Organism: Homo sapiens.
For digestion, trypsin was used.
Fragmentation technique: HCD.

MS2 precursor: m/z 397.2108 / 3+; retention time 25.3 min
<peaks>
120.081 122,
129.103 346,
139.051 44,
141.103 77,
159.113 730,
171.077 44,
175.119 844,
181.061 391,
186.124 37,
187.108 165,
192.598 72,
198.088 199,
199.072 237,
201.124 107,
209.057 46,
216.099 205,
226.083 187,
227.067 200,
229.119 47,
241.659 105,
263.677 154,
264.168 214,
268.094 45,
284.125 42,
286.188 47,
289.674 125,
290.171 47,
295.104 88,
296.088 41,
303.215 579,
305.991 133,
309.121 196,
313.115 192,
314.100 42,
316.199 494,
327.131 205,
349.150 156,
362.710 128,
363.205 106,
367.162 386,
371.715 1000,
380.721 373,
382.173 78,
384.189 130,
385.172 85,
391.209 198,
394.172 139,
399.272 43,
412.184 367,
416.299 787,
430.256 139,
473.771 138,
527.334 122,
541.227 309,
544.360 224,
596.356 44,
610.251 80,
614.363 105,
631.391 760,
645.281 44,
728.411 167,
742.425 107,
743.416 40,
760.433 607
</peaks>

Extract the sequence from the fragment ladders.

The 3+ precursor at m/z 397.2108 corresponds to a neutral mass of 1188.611 Da.

y series, reading in from the C-terminus, initial value water plus a proton (19.018):
y1 175.119: +156.101 = R
y2 303.215: +128.096 = K
y3 416.299: +113.084 = L/I
y4 544.360: +128.061 = Q
y5 631.391: +87.031 = S
y6 760.433: +129.042 = E
From the end of the y ladder to the whole peptide (MH+): 429.18 = a gap (residues unknown)

Putting the steps together: [429.18 Da]ESQLKR. This is not a full sequence. Mass does not tell L from I, so L stands for either.

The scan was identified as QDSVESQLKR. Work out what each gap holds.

The gap of 429.18 is QDSV, calculated 429.186.
Its calculated mass is 1188.610 Da, and the precursor gives 1188.611.

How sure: 0.99
Peak identities: 371.715: y_6-H2O(2+) | 175.119: y_1 | 416.299: y_3 | 631.391: y_5 | 159.113: internal SV-CO | 760.433: y_6 | 303.215: y_2 | 316.199: y_5(2+) | 380.721: y_6(2+) | 412.184: b_4-H2O | 541.227: b_5-H2O | 544.360: y_4 | 264.168: y_4-NH3(2+) | 216.099: a_2 | 227.067: b_2-NH3 | 391.209: precursor-H2O(3+) | 313.115: b_3-H2O | 226.083: b_2-H2O | 187.108: internal SV | 430.256: y_7(2+) | 473.771: y_8(2+) | 527.334: y_4-NH3 | 742.425: y_6-H2O | 201.124: internal VE-CO | 614.363: y_5-NH3 | 286.188: y_2-NH3 | 229.119: internal VE | 399.272: y_3-NH3 | 314.100: b_3-NH3